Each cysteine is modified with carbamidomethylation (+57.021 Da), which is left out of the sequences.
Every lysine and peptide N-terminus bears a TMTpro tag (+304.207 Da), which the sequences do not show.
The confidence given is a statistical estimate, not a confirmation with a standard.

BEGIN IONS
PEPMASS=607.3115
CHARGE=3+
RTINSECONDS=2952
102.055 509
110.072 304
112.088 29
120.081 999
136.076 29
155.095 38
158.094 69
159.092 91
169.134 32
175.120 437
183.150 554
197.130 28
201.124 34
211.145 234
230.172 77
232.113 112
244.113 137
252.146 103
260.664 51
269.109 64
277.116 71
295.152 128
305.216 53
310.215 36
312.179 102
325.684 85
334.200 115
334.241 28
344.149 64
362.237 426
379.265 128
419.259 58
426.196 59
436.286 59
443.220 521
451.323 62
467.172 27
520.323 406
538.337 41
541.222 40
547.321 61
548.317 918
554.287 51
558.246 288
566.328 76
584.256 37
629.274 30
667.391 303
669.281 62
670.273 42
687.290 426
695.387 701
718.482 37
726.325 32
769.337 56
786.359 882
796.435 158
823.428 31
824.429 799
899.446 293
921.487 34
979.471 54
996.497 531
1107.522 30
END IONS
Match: GWFEPIVEDMHR (confidence 99%)
Molecular formula: C77[13C]7H123N19[15N]2O22S
Monoisotopic mass: 1818.9048 Da
Precursor error: +4.3 ppm
Share of listed intensity explained: 87%
Protein match: Apolipoprotein E (Apoe, P08226)
Protein positions: 273-284
Species: Mus musculus
Observed mass: 1818.913 Da
Fragment matches:
175.120: y1+
312.179: y2+
443.220: y3+
558.246: y4+
687.290: y5+
344.149: y5++
786.359: y6+
899.446: y7+
996.497: y8+
362.237: b1+
548.317: b2+
695.387: b3+
824.429: b4+
921.487: b5+
158.094: y1-NH3+
295.152: y2-NH3+
426.196: y3-NH3+
541.222: y4-NH3+
669.281: y5-H2O+
769.337: y6-NH3+
979.471: y8-NH3+
1107.522: y9-H2O+
334.241: a1+
520.323: a2+
667.391: a3+
796.435: a4+
183.150: int(PI-CO)
211.145: int(PI)
269.109: int(MH)
310.215: int(PIV)
554.287: int(PIVED)
102.055: Imm-E
110.072: Imm-H
112.088: Imm-R-NH3
120.081: Imm-F
159.092: Imm-W
305.216: whole tag

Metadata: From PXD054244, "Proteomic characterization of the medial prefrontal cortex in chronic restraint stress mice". Sample origin: Mus musculus. The proteins underwent trypsin digestion. Analysis was carried out on Orbitrap Fusion Lumos.